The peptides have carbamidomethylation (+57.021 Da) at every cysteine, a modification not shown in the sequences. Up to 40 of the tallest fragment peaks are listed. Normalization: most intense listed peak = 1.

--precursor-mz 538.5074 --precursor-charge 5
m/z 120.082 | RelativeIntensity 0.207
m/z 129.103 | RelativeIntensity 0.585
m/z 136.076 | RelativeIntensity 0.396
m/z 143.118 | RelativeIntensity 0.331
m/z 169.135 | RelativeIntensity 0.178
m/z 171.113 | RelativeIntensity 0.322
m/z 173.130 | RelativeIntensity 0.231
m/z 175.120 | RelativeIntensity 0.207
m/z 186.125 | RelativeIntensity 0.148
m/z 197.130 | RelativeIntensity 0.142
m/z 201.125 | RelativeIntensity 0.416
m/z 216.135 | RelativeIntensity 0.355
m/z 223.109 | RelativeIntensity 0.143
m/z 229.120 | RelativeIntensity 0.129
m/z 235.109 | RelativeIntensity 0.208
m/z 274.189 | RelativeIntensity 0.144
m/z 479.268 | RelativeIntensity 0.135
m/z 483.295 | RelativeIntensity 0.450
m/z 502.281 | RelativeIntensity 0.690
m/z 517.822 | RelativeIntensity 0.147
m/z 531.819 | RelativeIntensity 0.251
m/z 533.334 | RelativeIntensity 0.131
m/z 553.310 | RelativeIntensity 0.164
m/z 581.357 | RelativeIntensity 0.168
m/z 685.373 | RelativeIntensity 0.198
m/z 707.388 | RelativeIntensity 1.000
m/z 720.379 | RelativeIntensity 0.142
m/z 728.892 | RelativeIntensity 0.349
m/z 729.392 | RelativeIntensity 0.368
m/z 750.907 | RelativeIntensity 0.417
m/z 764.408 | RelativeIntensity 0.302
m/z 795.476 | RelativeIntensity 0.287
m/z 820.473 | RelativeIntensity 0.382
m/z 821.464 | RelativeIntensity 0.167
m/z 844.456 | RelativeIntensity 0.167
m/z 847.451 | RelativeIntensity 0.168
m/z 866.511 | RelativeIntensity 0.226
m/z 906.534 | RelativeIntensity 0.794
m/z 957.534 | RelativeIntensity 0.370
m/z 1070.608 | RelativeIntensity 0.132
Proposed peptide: VAGKPKPTSVPVASGNQLHIGNYVVR, 99%
Modifications: none; Formula: C120H198N36O34; Precursor error: +5.0 ppm; Intensity explained: 54%; Cleavages seen: 13 of 25
Ions assigned: y1 (175.120); y2 (274.189); y6 (707.388); y7 (820.473); y8 (957.534); y8++ (479.268); y9 (1070.608); y12++ (685.373); y13++ (728.892); y14++ (764.408); b2 (171.113); b9 (866.511); b10++ (483.295); b11++ (531.819); b12++ (581.357); y13-NH3++ (720.379); a2 (143.118); internal VP-CO (169.135); internal GK (186.125); internal VP (197.130); immonium Y (136.076); y13++ isotope (729.392)

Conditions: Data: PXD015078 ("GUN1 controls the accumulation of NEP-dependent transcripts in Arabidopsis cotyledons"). Sample origin: Arabidopsis thaliana. Sample details: strain: Col-0; genotype: wild type; material: seedlings (cotyledons); treatment: none (no lincomycin); time: 6 days after sowing; extract: soluble protein fraction. Protease used: trypsin. MS used: Q Exactive.